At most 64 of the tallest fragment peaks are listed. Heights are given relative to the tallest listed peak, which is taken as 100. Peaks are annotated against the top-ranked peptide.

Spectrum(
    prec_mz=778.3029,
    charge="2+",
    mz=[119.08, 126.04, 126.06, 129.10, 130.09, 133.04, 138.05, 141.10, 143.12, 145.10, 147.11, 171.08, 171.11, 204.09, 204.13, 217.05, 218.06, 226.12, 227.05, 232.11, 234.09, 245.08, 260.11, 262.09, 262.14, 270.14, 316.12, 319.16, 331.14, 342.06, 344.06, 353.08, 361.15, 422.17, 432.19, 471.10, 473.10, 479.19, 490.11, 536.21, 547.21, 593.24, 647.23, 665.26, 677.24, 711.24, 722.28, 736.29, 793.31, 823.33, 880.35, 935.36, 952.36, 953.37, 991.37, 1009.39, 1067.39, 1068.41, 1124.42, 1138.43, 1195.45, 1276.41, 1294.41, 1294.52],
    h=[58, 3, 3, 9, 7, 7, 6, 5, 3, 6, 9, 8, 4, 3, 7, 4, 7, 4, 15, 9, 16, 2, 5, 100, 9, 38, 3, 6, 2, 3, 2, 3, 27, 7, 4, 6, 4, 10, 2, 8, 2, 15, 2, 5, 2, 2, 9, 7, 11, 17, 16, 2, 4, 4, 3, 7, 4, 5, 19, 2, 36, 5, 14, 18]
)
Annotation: 147.11 (y1+ +K); 319.16 (y2+ +D(+57.02)); 479.19 (y3+ +C(+57.02)); 593.24 (y4+ +N); 722.28 (y5+ +E); 793.31 (y6+ +A); 880.35 (y7+ +S); 1009.39 (y8+ +E); 1124.42 (y9+ +D); 1195.45 (y10+ +A); 1294.52 (y11+ +V); 262.09 (b2+ +TC(+57.02)); 361.15 (b3+ +V); 432.19 (b4+ +A); 547.21 (b5+ +D); 129.10 (y1-H2O+); 130.09 (y1-NH3+); 991.37 (y8-H2O+); 234.09 (a2+); 143.12 (int VA-CO); 171.11 (int VA); 232.11 (int C(+57.02)V-CO); 245.08 (int DE); 260.11 (int C(+57.02)V); 331.14 (int C(+57.02)VA); 133.04 (C(cam) immonium)
Best candidate: TC(+57.02)VADESAENC(+57.02)D(+57.02)K [35%] / TC(+57.02)VADE(+57.02)SAENC(+57.02)DK [20%] / TC(+57.02)VADESAE(+57.02)NC(+57.02)DK [15%]
Localization is not certain.
Neutral mass: 1554.591 Da

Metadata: The sample was prepared from Homo sapiens. Sample conditions: material: cerebrospinal fluid. Protease for the digest: trypsin. Tandem mass spectra were obtained on Q Exactive. Note that fragments of known charge are reported as if singly charged.